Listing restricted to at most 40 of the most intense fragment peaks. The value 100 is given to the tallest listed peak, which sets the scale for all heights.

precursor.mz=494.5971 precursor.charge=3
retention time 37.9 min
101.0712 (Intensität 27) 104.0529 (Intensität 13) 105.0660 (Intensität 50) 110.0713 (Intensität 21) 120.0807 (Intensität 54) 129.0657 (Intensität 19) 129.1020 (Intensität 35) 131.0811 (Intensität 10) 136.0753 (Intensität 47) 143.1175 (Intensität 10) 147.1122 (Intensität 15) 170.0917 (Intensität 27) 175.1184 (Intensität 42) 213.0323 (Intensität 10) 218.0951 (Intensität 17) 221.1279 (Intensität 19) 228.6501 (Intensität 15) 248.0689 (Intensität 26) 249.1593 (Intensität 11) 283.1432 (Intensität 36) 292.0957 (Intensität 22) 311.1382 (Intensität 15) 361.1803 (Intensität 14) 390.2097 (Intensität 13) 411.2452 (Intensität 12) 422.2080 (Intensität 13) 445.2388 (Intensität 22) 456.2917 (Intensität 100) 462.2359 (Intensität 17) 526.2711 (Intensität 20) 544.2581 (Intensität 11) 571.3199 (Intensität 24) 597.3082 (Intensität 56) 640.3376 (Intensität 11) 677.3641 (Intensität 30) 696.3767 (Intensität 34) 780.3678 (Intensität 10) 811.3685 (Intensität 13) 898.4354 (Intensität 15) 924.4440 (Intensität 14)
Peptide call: GATNRPNSIDPALR (75%)
Neutral mass: 1480.769 Da
Fragment matches: 456.2917 -> y4, 597.3082 -> b6, 175.1184 -> y1, 677.3641 -> y12²⁺, 101.0712 -> a2, 571.3199 -> y5, 129.0657 -> b2, 228.6501 -> y4²⁺, 780.3678 -> b8-H2O

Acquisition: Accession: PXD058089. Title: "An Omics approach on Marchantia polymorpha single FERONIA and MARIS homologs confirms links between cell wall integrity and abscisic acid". In terms of species, the sample is from Marchantia polymorpha. Conditions of this sample: run type: fraction series; material: thallus with rhizoids; pooled conditions: Tak-1, Tak-2, Mpfer-1, Mpmri-1; extract: strong cation exchange fractionation; fraction: SCX fraction 8. Digestion protease: trypsin. Peptides were fragmented with HCD and the spectra were recorded on Q Exactive Plus.